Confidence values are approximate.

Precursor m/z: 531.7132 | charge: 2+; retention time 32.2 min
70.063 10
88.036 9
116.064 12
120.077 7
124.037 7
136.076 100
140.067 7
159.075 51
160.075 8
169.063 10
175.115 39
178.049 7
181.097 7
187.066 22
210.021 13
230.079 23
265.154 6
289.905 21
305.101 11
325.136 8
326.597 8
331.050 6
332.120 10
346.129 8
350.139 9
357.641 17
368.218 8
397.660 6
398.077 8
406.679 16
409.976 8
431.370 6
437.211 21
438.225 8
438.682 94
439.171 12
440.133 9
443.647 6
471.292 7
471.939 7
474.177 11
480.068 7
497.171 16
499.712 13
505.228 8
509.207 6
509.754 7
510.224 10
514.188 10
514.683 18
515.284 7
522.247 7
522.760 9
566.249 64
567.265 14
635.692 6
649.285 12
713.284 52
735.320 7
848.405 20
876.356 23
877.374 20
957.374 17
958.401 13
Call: DAYM[+15.9949]EFDR, probability 95%
PTMs: oxidation on M4
Calculated mass: 1061.4124 Da
Cleavages seen: 4 of 7
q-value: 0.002
Protein match: Small ribosomal subunit protein uS9 (rps9P, I3R8A3)
Residues: 96-103
Precursor neutral mass: 1061.412 Da
Order not fixed by the main ion series: D1-A2, F6-R8
Ion assignments:
70.063 10 ?
88.036 9 ?
116.064 12 ?
120.077 7 ?
124.037 7 ?
136.076 100 Y immonium
140.067 7 ?
159.075 51 a2
160.075 8 ?
169.063 10 b2-18
175.115 39 ?
178.049 7 ?
181.097 7 ?
187.066 22 ?
210.021 13 ?
230.079 23 ?
265.154 6 ?
289.905 21 ?
305.101 11 ?
325.136 8 ?
326.597 8 ?
331.050 6 ?
332.120 10 b3-18
346.129 8 ?
350.139 9 b3
357.641 17 ?
368.218 8 ?
397.660 6 ?
398.077 8 ?
406.679 16 ?
409.976 8 ?
431.370 6 ?
437.211 21 y3
438.225 8 ?
438.682 94 y6^2
439.171 12 ?
440.133 9 ?
443.647 6 ?
471.292 7 ?
471.939 7 ?
474.177 11 ?
480.068 7 ?
497.171 16 b4
499.712 13 parent-64^2
505.228 8 ?
509.207 6 ?
509.754 7 ?
510.224 10 ?
514.188 10 ?
514.683 18 ?
515.284 7 ?
522.247 7 ?
522.760 9 ?
566.249 64 y4
567.265 14 ?
635.692 6 ?
649.285 12 ?
713.284 52 y5
735.320 7 ?
848.405 20 ?
876.356 23 y6
877.374 20 ?
957.374 17 ?
958.401 13 ?

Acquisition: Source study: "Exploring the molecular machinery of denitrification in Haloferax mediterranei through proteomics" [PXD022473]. Organism of origin: Haloferax mediterranei ATCC 33500. The sample: strain: R-4 (ATCC 33500); material: membrane fraction (detergent micelles); genotype: wild type; treatment: anaerobic with 50 mM nitrate (denitrifying); time: 6 days anaerobic incubation; medium: 20% salt water with 0.5% yeast extract; extract: Triton X-100 solubilised membrane proteins; method: reversed-phase peptide LC, positive ESI QTOF, Auto MS/MS. Enzymatic digestion was performed using trypsin. Tandem mass spectra were obtained by CID.